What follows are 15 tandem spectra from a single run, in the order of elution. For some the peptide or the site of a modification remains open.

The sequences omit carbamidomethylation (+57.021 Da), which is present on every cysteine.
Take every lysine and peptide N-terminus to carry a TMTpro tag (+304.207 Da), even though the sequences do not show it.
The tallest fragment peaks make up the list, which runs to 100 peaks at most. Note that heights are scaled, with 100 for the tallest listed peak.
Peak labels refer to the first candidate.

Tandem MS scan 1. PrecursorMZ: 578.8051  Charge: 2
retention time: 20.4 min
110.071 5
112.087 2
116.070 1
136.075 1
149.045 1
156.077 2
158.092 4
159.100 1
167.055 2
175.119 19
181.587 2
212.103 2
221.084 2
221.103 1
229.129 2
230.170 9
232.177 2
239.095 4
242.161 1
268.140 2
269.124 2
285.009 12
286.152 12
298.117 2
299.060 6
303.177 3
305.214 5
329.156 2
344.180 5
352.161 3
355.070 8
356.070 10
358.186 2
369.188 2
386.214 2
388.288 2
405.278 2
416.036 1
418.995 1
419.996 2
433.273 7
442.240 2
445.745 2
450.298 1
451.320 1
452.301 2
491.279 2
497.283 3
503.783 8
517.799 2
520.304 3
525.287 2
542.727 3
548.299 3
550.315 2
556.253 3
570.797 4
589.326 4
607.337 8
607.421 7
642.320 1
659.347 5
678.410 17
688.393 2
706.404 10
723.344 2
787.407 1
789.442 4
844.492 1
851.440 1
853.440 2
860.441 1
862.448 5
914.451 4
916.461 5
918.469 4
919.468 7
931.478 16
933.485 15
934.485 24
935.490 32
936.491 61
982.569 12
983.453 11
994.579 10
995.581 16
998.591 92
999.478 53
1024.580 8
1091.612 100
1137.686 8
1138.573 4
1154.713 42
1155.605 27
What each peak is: 112.09: imm. R-NH3, 158.09: y1-NH3, 175.12: y1, 286.15: y2-NH3, 303.18: y2, 305.21: intact tag, 386.21: y3-CH4SO, 405.28: a1, 433.27: b1, 520.30: b2, 589.33: b3-H2O, 607.34: b3, 659.35: y6-CH4SO, 678.41: a4, 688.39: b4-H2O, 706.40: b4, 723.34: y6, 789.44: b5-CH4SO, 853.44: b5, 1155.61: precursor
Candidates:
- QSSVM[+15.9949]QR with an M+1 precursor, 75%

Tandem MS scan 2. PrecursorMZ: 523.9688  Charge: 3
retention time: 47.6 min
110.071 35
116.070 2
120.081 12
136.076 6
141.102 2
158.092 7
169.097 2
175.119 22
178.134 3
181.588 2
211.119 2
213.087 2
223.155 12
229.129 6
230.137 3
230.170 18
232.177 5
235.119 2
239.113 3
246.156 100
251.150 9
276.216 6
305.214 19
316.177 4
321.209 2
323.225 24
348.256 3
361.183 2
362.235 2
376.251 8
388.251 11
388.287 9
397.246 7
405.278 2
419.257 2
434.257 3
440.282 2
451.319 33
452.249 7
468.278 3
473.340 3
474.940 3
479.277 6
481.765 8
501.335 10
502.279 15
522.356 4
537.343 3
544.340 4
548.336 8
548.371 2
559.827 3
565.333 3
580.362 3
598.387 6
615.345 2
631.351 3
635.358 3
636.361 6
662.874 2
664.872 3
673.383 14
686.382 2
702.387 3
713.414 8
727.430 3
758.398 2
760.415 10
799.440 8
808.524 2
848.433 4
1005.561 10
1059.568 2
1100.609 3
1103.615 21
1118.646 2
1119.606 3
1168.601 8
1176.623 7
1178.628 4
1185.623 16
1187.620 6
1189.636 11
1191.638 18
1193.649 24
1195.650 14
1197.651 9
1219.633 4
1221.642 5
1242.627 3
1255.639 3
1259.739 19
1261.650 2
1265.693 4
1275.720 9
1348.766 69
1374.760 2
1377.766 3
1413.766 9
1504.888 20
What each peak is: 158.09: y1-NH3, 175.12: y1, 229.13: y2-NH3, 246.16: y2, 305.21: intact tag, 316.18: y6 2+, 348.26: a1, 376.25: b1, 544.34: b3, 631.35: y6, 673.38: b4, 702.39: y7, 799.44: y8
Candidates:
- APAEPPATNVAAR with an M+1 precursor, 90%
Calculated mass: 1567.8643 Da; Matched intensity: 23%; Bonds covered: 8 of 12

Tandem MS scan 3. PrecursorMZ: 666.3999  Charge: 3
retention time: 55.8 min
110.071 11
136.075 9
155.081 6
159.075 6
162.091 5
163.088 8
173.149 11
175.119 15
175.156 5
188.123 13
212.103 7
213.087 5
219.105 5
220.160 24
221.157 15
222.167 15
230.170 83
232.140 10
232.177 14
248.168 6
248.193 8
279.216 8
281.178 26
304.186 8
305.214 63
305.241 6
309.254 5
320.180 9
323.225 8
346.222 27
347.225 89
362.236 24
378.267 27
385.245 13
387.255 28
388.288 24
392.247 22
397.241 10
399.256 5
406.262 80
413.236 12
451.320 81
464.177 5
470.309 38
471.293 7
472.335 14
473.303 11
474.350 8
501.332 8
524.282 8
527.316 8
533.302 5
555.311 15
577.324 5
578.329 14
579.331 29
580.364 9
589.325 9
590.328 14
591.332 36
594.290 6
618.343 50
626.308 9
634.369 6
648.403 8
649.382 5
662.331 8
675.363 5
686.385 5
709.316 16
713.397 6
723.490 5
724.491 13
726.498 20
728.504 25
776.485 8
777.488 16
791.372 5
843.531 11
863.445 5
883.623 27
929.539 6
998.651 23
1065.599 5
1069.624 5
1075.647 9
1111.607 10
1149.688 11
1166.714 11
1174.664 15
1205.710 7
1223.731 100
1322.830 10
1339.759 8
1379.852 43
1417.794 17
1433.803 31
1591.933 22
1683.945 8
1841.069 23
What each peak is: 305.21: intact tag, 378.27: a1, 406.26: b1, 451.32: y1, 594.29: internal PN[+0.9840]GPNI, 618.34: b3, 675.36: b4, 883.62: y2, 998.65: y3, 1322.83: y6, 1379.85: y7, 1591.93: y9
Candidates:
- TPN[+0.9840]GPNIDKK, 98%
Calculated mass: 1996.1775 Da; Matched intensity: 25%; Bonds covered: 6 of 9; From protein: Heat shock protein 105 kDa (Hsph1, Q61699); Residues: 816-825; Taxon: Mus musculus

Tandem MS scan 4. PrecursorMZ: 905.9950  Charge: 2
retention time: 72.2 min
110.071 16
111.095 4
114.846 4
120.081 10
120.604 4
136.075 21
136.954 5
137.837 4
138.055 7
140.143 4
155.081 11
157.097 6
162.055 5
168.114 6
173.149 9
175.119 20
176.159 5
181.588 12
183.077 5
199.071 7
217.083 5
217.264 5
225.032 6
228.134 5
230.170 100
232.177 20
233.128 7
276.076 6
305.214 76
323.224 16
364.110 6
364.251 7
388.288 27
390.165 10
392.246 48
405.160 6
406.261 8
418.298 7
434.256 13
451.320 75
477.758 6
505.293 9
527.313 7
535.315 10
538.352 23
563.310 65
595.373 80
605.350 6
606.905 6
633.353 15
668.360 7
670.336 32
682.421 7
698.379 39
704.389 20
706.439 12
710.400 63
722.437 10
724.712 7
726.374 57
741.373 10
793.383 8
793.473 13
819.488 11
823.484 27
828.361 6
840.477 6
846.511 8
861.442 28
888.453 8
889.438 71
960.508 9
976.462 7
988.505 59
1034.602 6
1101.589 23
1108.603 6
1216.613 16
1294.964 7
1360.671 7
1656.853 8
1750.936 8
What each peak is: 136.08: imm. Y, 305.21: intact tag, 364.25: a1, 392.25: b1, 451.32: y1, 535.32: a3, 538.35: y2, 563.31: b3, 595.37: y3, 698.38: a4, 710.40: y4, 726.37: b4, 823.48: y5, 861.44: a5, 889.44: b5, 960.51: a6, 988.51: b6, 1101.59: b7, 1216.61: b8, 1360.67: b10
Candidates:
- SGNYYVLN[+0.9840]GSK, 99%
Calculated mass: 1809.9758 Da; Matched intensity: 55%; Bonds covered: 9 of 10; From protein: Short/branched chain specific acyl-CoA dehydrogenase, mitochondrial (Acadsb, Q9DBL1); Residues: 195-205; Taxon: Mus musculus

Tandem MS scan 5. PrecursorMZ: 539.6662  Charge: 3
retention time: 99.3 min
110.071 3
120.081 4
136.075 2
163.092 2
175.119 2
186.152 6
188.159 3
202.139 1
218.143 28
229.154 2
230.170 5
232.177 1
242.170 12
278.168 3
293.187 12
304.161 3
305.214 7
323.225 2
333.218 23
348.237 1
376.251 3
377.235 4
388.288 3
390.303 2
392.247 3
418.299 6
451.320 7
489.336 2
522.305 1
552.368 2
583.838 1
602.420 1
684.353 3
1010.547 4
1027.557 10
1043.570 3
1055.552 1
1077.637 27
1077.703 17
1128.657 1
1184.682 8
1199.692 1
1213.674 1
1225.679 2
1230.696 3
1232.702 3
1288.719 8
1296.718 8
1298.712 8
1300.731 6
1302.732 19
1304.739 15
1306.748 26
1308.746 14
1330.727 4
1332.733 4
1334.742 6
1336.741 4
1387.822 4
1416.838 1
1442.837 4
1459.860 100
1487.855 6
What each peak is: 305.21: intact tag, 390.30: a1, 418.30: b1, 451.32: y1, 489.34: b2, 602.42: b3, 1128.66: y7, 1199.69: y8
Candidates:
- LALQALTEK with a sodium ion in place of a proton (+21.982 Da) (unlocalised), 35%

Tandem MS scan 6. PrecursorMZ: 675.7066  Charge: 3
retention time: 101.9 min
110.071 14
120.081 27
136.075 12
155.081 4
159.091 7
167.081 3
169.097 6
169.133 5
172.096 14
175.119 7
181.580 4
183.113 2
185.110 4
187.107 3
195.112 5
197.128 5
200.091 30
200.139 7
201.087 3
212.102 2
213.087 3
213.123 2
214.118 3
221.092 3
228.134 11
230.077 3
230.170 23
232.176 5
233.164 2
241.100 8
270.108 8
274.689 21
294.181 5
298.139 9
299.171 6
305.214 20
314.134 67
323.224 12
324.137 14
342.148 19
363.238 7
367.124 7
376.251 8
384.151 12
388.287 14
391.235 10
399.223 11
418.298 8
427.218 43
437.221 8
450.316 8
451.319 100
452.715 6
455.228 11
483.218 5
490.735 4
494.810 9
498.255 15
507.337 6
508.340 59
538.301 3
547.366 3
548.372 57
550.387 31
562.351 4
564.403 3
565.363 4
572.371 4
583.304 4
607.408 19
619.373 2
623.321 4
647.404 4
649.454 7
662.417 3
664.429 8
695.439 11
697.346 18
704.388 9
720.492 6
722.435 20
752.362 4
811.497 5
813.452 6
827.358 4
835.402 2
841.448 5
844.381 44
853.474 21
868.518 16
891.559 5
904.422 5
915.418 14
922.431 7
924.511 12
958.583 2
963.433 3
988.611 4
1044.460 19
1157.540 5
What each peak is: 120.08: imm. F, 136.08: imm. Y, 305.21: intact tag, 451.32: y1, 550.39: y2, 583.30: b2, 649.45: y3, 697.35: b3, 720.49: y4, 827.36: b4-NH3, 844.38: b4, 915.42: b5, 1044.46: b6, 1157.54: b7
Candidates:
- YDNM[+15.9949]AELFAVVK with an M+1 precursor, 99%
Calculated mass: 2023.0945 Da; Matched intensity: 27%; Bonds covered: 10 of 11; From protein: Vacuolar protein sorting-associated protein 28 homolog (Vps28, Q9D1C8); Residues: 36-47; Taxon: Mus musculus

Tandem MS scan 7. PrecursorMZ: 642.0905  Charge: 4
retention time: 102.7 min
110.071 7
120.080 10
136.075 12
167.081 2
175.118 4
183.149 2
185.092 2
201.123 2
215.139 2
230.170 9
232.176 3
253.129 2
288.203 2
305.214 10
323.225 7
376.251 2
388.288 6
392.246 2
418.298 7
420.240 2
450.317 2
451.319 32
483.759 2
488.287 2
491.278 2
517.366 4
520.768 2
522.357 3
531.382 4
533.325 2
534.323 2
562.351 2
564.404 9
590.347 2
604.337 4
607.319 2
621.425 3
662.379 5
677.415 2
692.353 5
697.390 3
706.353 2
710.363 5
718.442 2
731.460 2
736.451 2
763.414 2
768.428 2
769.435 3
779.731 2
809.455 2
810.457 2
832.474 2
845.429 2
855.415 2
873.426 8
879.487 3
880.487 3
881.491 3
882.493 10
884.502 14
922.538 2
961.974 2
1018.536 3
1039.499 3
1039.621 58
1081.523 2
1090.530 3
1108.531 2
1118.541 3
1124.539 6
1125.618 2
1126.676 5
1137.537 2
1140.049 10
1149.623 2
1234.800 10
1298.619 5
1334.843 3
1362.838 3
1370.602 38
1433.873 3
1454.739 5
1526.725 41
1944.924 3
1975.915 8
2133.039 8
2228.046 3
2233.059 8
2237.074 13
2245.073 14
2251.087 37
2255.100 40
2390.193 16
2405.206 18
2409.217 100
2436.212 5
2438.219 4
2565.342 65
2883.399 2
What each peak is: 120.08: imm. F, 305.21: intact tag, 376.25: b1, 451.32: y1, 534.32: b3, 564.40: y2, 621.43: y3, 662.38: b4, 718.44: y4-H2O, 736.45: y4, 763.41: y10 2+, 1039.62: y6, 1526.73: b11, 1944.92: b14, 2565.34: precursor
Candidates:
- AGTQIENIEEDFRDGLK plus a sodium ion in place of a proton (+21.982 Da), site not determined, 90%
From protein: Alpha-actinin-1 (Actn1, Q7TPR4); Residues: 48-64; Taxon: Mus musculus

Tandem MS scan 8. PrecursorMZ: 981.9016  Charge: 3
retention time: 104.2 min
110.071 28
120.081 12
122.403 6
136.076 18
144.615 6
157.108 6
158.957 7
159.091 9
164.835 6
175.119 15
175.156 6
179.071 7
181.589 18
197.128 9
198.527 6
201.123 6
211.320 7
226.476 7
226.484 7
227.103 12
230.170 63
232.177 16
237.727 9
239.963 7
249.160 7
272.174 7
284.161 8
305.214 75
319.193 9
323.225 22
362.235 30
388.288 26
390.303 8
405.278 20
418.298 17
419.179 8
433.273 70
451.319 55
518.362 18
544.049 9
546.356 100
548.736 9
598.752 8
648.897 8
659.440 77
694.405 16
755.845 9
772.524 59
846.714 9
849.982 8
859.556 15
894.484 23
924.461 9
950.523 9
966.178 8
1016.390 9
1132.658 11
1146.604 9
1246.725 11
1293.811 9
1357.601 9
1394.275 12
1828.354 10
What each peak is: 201.12: internal LS, 305.21: intact tag, 362.24: b1, 405.28: a2, 433.27: b2, 451.32: y1, 518.36: a3, 546.36: b3, 659.44: b4, 694.41: y3, 772.52: b5, 859.56: b6, 894.48: y5, 1132.66: b9
Candidates:
- GALLLSSGELEELKAENEK with an M+1 precursor, 99%
Calculated mass: 2941.6794 Da; Matched intensity: 51%; Bonds covered: 10 of 18; From protein: Golgb1 protein (Golgb1, B2RWW2); Residues: 493-511; Taxon: Mus musculus

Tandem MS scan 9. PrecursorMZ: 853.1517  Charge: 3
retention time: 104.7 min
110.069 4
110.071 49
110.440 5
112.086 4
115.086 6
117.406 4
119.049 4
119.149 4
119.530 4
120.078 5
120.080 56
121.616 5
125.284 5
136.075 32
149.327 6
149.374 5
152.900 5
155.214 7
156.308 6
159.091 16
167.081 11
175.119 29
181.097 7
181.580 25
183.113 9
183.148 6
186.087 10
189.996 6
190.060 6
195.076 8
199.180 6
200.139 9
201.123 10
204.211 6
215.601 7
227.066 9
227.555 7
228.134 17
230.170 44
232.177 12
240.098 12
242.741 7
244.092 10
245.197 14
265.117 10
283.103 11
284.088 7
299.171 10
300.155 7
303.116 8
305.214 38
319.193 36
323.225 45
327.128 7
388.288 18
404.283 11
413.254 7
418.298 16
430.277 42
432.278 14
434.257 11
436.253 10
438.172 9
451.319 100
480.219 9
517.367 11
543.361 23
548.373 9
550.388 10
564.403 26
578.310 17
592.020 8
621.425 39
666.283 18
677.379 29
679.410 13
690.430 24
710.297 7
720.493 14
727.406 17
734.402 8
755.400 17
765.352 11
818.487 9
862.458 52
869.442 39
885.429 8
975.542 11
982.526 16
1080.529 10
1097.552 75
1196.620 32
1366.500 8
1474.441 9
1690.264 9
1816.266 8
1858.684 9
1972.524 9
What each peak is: 136.08: imm. Y, 299.17: internal GQI, 305.21: intact tag, 434.26: b1, 451.32: y1, 564.40: y2, 578.31: b3, 621.43: y3, 677.38: b4, 720.49: y4, 734.40: b5, 862.46: b6, 975.54: b7
Candidates:
- ESGVGQINIQDNYLVGLK with an M+2 precursor, 99%
Calculated mass: 2554.4252 Da; Matched intensity: 25%; Bonds covered: 10 of 17

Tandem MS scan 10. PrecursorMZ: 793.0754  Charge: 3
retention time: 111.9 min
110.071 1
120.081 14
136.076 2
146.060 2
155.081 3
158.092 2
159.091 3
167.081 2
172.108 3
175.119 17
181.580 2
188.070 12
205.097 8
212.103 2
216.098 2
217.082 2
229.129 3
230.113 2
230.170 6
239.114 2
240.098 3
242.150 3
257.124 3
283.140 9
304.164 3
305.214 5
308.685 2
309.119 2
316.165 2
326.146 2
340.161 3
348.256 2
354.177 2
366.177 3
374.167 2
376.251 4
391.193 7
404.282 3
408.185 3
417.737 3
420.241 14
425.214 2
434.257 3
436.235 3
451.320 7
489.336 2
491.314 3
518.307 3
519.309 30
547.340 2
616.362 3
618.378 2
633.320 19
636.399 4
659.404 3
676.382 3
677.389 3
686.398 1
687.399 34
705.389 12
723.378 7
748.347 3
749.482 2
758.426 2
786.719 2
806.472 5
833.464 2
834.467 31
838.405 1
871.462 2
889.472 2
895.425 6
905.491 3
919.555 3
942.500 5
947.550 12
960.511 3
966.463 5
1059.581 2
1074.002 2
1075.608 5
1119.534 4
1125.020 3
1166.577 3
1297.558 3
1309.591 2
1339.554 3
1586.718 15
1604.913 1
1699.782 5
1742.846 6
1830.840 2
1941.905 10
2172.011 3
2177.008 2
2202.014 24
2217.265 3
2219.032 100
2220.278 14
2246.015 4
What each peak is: 120.08: imm. F, 159.09: imm. W, 205.10: y1, 212.10: internal GPG, 242.15: internal AAV, 257.12: internal GQA, 283.14: internal PGQ, 304.16: y2, 305.21: intact tag, 316.17: internal PAF, 340.16: internal GPGQ, 354.18: internal PGQA, 420.24: b1, 425.21: internal PGQAA, 491.31: a2, 519.31: b2, 616.36: b3, 659.40: a4, 687.40: b4, 806.47: a5, 834.47: b5, 919.56: a6, 947.55: b6, 1075.61: b7
Candidates:
- DVPAFLQQSQSSGPGQAAVW, 90%
Calculated mass: 2376.2035 Da; Matched intensity: 33%; Bonds covered: 9 of 19; From protein: 26S proteasome non-ATPase regulatory subunit 13 (Psmd13, Q9WVJ2); Residues: 3-22; Taxon: Mus musculus

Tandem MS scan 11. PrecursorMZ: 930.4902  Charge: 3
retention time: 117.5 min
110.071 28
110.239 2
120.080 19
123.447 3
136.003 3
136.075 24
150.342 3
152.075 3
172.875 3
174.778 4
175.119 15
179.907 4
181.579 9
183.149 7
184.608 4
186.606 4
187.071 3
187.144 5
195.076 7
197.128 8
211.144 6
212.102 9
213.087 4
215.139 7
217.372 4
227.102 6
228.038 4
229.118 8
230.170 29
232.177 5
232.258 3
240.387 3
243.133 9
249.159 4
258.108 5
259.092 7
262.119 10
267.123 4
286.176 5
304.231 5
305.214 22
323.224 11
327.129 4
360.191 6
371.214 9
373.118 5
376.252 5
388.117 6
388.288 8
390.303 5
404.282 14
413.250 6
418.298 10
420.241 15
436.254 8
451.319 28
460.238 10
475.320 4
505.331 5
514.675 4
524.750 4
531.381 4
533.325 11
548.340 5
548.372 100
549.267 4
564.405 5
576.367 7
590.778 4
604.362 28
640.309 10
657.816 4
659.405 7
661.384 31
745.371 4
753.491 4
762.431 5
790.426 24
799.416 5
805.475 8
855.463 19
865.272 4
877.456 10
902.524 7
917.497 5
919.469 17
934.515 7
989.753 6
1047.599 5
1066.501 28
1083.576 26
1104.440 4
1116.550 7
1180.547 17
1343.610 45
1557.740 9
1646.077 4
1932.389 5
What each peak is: 136.08: imm. Y, 286.18: internal ITA, 305.21: intact tag, 420.24: b1, 451.32: y1, 505.33: a2, 533.33: b2, 548.37: y2, 659.41: y3-NH3, 661.38: b3, 762.43: a4, 790.43: b4, 805.48: y4, 917.50: y5-NH3, 919.47: b5, 934.52: y5, 1047.60: y6, 1066.50: b6, 1116.55: b7-CH4SO, 1180.55: b7, 1343.61: b8, 1557.74: b10
Candidates:
- DLQEEM[+15.9949]NYITAIIEEQPK with an M+1 precursor, 99%
Calculated mass: 2787.4498 Da; Matched intensity: 44%; Bonds covered: 14 of 17; From protein: Protein farnesyltransferase/geranylgeranyltransferase type-1 subunit alpha (Fnta, Q61239); Residues: 147-164; Taxon: Mus musculus

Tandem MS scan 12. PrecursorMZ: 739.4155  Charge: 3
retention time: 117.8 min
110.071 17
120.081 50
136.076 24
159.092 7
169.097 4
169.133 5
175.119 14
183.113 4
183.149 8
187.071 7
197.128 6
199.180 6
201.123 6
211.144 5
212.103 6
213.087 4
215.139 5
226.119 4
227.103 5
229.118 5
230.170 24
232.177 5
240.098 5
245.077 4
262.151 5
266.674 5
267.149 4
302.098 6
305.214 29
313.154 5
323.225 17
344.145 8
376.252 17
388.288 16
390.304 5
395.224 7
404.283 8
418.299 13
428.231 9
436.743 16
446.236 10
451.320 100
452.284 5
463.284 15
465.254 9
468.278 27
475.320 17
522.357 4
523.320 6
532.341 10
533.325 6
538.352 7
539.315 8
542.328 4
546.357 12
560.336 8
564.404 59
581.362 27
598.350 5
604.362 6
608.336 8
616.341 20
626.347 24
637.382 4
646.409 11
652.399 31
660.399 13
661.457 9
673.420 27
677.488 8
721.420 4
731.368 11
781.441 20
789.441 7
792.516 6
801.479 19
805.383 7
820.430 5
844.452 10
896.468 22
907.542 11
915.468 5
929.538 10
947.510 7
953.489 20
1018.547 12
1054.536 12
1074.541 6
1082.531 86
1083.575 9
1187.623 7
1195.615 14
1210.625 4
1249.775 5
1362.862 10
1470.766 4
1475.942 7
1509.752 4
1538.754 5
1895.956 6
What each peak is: 175.12: y1, 262.15: y2, 305.21: intact tag, 376.25: b1, 446.24: y4, 463.28: b2, 532.34: a3, 542.33: b3-H2O, 560.34: b3, 616.34: y6, 673.42: b4, 731.37: y7, 801.48: b5, 844.45: y8, 929.54: b6, 1074.54: y10, 1187.62: y11
Candidates:
- ASPLQQVLTELN[+0.9840]GIPSSR with an M+1 precursor, 90%
Calculated mass: 2214.2181 Da; Matched intensity: 18%; Bonds covered: 14 of 17; From protein: Ribosomal oxygenase 1 (Riox1, Q9JJF3); Residues: 144-161; Taxon: Mus musculus

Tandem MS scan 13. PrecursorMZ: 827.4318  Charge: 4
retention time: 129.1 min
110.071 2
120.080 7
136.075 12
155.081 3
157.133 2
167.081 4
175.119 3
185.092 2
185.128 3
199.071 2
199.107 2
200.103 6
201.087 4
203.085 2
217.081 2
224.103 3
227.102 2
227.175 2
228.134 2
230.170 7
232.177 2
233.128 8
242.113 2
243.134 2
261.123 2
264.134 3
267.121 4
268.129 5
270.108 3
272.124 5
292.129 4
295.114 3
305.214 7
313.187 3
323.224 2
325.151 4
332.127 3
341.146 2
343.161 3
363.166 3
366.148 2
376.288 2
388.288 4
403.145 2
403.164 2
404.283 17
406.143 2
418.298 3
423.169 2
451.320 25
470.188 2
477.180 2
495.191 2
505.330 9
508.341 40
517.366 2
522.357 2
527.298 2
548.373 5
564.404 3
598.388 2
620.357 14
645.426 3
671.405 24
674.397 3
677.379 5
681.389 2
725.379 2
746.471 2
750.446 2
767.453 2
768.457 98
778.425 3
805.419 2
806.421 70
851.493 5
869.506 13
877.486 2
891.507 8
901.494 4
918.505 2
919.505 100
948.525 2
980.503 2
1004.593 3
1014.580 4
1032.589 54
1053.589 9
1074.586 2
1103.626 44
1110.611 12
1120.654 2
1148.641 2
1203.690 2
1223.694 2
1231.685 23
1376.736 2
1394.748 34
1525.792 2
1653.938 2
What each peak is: 136.08: imm. Y, 155.08: internal GP, 157.13: internal LA-CO, 167.08: internal PS-H2O, 185.09: internal PS, 185.13: internal LA, 199.07: internal TN[+0.9840]-H2O, 199.11: internal TP, 200.10: internal AQ, 201.09: internal AE, 203.09: internal MA, 217.08: internal TN[+0.9840], 224.10: internal GPS-H2O, 227.18: internal LL, 233.13: internal PY-CO, 242.11: internal GPS, 243.13: internal EL, 261.12: internal PY, 264.13: internal QY-CO, 272.12: internal AEA, 292.13: internal QY, 295.11: internal YM, 305.21: intact tag, 313.19: internal LAQ, 332.13: internal MAE, 343.16: internal AEAA, 363.17: internal AQY, 366.15: internal YMA, 376.29: a1, 403.15: internal TN[+0.9840]GE, 403.16: internal MAEA, 404.28: b1, 423.17: internal QYM, 451.32: y1, 495.19: internal YMAE, 505.33: b2, 508.34: y2, 527.30: y7 2+, 620.36: b3, 671.41: y3, 677.38: b4, 750.45: y4-H2O, 768.46: y4, 778.43: a5, 806.42: b5, 851.49: y5-H2O, 869.51: y5, 891.51: a6, 901.49: b6-H2O, 919.51: b6, 1004.59: a7, 1014.58: b7-H2O, 1032.59: b7, 1053.59: y7, 1103.63: b8, 1110.61: y8, 1203.69: a9, 1223.69: y9, 1231.69: b9, 1376.74: b10-H2O, 1394.75: b10, 1525.79: b11
Candidates:
- VTN[+0.9840]GELLAQYMAEAASELGPSTPYGK, 99%
Calculated mass: 3305.6987 Da; Matched intensity: 88%; Bonds covered: 19 of 25; From protein: Endophilin-B2 (Sh3glb2, Q8R3V5); Residues: 88-113; Taxon: Mus musculus

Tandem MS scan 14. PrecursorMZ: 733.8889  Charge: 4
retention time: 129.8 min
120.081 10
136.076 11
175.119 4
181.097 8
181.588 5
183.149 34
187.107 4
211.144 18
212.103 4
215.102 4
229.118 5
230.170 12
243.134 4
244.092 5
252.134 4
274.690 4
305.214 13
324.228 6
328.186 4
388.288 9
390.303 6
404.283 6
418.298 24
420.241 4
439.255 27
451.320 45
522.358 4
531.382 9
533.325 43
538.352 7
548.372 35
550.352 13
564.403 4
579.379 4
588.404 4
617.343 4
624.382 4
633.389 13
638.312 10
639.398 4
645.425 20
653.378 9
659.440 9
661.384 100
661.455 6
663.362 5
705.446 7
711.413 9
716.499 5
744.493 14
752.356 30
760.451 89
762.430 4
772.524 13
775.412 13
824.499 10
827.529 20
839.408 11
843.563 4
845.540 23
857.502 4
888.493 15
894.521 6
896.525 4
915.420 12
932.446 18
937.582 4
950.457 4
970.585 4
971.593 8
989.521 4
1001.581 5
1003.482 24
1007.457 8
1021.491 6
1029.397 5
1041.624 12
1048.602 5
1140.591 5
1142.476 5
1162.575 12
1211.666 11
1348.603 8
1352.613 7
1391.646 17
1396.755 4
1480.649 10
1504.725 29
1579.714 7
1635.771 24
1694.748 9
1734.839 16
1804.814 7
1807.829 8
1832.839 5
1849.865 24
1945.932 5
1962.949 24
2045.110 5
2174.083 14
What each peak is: 120.08: imm. F, 183.15: internal PI-CO, 187.11: internal DV-CO, 211.14: internal PI, 215.10: internal DV, 229.12: internal ID, 244.09: internal DQ, 305.21: intact tag, 324.23: internal PII, 328.19: internal IDV, 390.30: a1, 418.30: b1, 439.26: internal PIID, 451.32: y1, 533.33: b2, 579.38: y2, 633.39: a3, 661.38: b3, 760.45: b4, 857.50: b5, 970.59: b6, 1162.58: y7, 1391.65: y9, 1504.73: y10, 1635.77: y11, 1734.84: y12, 1832.84: y13-NH3, 1849.87: y13, 1945.93: y14-NH3, 1962.95: y14
Candidates:
- IDQVPIIDVMINDFGDQNQK plus a sodium ion in place of a proton (+21.982 Da), site not determined, 90%
From protein: Collagen alpha-1(XI) chain (Col11a1, Q61245); Residues: 1773-1792; Taxon: Mus musculus

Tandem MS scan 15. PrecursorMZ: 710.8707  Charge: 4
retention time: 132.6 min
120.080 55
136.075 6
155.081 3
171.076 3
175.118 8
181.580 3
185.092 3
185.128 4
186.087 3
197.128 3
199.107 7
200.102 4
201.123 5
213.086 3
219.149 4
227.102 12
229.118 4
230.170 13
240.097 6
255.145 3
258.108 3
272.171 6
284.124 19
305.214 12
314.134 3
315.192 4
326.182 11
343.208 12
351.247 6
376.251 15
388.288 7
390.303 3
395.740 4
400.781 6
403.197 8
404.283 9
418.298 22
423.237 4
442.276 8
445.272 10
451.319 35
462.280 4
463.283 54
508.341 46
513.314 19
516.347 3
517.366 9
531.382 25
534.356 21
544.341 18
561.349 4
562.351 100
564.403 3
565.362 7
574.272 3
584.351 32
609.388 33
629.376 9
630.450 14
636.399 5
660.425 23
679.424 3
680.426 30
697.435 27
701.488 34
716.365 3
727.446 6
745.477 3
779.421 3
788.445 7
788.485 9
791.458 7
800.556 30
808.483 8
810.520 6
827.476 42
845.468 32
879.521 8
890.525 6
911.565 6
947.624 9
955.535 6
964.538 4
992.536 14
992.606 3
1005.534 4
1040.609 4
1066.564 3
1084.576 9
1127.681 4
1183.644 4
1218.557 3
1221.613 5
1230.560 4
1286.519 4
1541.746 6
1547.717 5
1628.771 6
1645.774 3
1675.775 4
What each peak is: 120.08: imm. F, 175.12: y1, 305.21: intact tag, 326.18: y3-NH3, 343.21: y3, 390.30: a1, 418.30: b1, 442.28: y4, 513.31: y5, 531.38: b2, 584.35: y6, 660.43: b3, 697.44: y7, 788.49: b4, 810.52: y8, 911.57: y9, 1005.53: b6, 1040.61: y10, 1221.61: b8
Candidates:
- LLEQGCTDFTTDLETILAAVPAR with an M+2 precursor, 85%
Calculated mass: 2837.4806 Da; Matched intensity: 25%; Bonds covered: 15 of 22; From protein: Probable ATP-dependent RNA helicase DDX49 (Ddx49, Q4FZF3); Residues: 157-179; Taxon: Mus musculus

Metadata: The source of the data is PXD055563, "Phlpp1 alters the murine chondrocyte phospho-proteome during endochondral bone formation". Biological source: Mus musculus. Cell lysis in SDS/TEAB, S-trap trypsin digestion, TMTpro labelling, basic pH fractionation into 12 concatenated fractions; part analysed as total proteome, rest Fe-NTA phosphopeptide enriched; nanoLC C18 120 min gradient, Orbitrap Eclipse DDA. Conditions of this sample: material: chondrocytes; extract: total protein (unenriched); fraction: 06. The proteins were cleaved with trypsin.